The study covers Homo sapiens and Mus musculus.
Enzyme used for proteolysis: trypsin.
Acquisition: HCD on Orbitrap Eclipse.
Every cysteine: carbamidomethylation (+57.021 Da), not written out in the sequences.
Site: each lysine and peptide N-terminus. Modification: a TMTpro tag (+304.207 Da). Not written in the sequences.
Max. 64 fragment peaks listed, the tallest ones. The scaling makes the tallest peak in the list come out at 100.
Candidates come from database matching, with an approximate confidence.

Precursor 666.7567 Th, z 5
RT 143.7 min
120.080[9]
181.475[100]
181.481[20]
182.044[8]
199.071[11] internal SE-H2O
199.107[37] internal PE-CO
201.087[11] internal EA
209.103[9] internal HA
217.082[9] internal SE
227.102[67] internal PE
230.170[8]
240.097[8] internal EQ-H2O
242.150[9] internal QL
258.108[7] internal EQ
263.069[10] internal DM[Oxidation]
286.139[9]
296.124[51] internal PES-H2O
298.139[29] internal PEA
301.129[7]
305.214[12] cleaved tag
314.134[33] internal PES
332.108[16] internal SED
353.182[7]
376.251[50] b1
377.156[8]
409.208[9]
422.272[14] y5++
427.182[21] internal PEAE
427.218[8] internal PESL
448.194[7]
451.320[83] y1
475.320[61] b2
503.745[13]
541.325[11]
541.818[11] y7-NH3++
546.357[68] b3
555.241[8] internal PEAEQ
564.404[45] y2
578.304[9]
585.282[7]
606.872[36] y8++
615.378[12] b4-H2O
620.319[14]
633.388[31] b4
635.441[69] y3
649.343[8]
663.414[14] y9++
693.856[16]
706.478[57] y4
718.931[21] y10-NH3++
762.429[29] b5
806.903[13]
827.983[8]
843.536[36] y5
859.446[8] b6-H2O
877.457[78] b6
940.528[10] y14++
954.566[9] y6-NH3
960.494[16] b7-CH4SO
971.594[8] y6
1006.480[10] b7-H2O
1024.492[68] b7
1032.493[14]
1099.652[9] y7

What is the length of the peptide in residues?
Length: 25 residues.

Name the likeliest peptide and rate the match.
{"AVASEDM[Oxidation]PESLPEAEQLLQQHAAIK": 0.99}